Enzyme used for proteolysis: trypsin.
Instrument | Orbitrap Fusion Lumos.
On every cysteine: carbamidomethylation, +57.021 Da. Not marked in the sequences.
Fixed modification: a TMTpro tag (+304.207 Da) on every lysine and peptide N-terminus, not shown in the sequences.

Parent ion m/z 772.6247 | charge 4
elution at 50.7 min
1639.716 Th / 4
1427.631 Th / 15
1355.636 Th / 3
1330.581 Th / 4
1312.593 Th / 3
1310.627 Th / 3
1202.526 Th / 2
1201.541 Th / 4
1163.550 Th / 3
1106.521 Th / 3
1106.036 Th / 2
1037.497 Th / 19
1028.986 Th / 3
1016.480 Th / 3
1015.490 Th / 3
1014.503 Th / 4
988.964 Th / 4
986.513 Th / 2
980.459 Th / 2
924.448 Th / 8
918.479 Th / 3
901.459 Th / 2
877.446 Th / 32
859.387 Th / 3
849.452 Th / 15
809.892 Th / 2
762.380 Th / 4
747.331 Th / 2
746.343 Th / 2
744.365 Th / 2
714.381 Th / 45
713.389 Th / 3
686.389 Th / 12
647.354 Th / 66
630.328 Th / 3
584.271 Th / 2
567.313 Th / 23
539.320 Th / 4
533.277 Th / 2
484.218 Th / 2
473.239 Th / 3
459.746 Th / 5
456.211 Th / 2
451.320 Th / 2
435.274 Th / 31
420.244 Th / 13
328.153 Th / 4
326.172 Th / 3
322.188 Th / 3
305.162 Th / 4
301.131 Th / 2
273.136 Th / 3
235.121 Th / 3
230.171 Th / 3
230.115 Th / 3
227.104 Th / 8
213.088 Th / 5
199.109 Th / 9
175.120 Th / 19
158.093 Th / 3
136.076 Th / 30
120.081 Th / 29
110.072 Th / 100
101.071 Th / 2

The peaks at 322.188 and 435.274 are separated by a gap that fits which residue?
Here the gap is 113.086, a match for leucine or isoleucine (L/I) with its residue mass of 113.084.

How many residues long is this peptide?
The peptide is 21 residues long.

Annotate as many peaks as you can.
y1 175.120; y2 322.188; y3 435.274; y5 647.354; y6 762.380; y7 918.479; y7(2+) 459.746; y12(2+) 809.892; y14(2+) 924.448; y15(2+) 988.964; y16(2+) 1037.497; b1 420.244; b2 567.313; b3 714.381; b4 877.446; b5 1014.503; b15(2+) 1163.550; y1-NH3 158.093; y2-NH3 305.162; y4-NH3 533.277; y5-NH3 630.328; y6-H2O 744.365; y7-NH3 901.459; y8-H2O 1015.490; y8-NH3 1016.480; y10-NH3 1310.627; y15-NH3(2+) 980.459; y16-NH3(2+) 1028.986; a2 539.320; a3 686.389; a4 849.452; a5 986.513; int(PE-CO) 199.109; int(DP) 213.088; int(PE) 227.104; int(TQ) 230.115; int(HP) 235.121; int(YH-CO) 273.136; int(YH) 301.131; int(PDI) 326.172; int(PET) 328.153; int(PETQ) 456.211; int(PDIF) 473.239; int(DRDP) 484.218; int(PETQQ) 584.271; int(PETQQY) 747.331; Imm-Q 101.071; Imm-H 110.072; Imm-F 120.081; Imm-Y 136.076

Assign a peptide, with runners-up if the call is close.
  DFFYHPETQQYFFDRDPDIFR (prob. 0.99)

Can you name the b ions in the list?
b1, b2, b3, b4, b5 and b15.

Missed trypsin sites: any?
1 found, after R15.

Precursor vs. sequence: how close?
Since the calculated m/z is 772.6204, the error works out to +5.6 ppm.